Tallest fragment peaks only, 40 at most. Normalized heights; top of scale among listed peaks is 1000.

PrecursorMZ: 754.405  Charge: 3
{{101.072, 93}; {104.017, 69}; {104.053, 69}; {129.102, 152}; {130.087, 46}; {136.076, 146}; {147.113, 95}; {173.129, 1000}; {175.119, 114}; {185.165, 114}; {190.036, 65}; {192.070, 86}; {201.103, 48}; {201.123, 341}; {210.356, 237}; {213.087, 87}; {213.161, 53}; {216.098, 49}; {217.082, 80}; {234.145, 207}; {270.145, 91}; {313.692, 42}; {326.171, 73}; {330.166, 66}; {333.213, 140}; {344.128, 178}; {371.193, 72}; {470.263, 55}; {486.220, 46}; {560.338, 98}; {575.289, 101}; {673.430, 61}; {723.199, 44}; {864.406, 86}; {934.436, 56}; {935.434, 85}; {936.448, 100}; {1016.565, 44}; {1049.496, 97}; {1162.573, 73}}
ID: TVSTVSELVNNTNTQINIVSK - very likely, 90%
Modified residues: none
Elemental formula: C95H165N27O36
Monoisotopic mass: 2260.1911 Da
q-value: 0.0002
Source protein: Heme-based aerotactic transducer HemAT (hemAT, O07621)
Species: Bacillus subtilis
Order taken from the database: T1-V2, S3-T12, N13-Q15, N17-I18
Peak annotations: Imm-Q 101.072, y1-H2O 129.102, y1-NH3 130.087, y1 147.113, a2 173.129, int. LV-CO 185.165, b2 201.123, int. LV 213.161, int. NT 216.098, int. SE 217.082, y2 234.145, b3-H2O 270.145, int. SEL 330.166, y3 333.213, b4-H2O 371.193, b5-H2O 470.263, y5 560.338, y6 673.430, y9 1016.565

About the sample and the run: The sample material stems from Bacillus subtilis subsp. subtilis str. 168. Sample details: strain: 168. Peptides were produced with trypsin as the protease. Acquired on Q Exactive.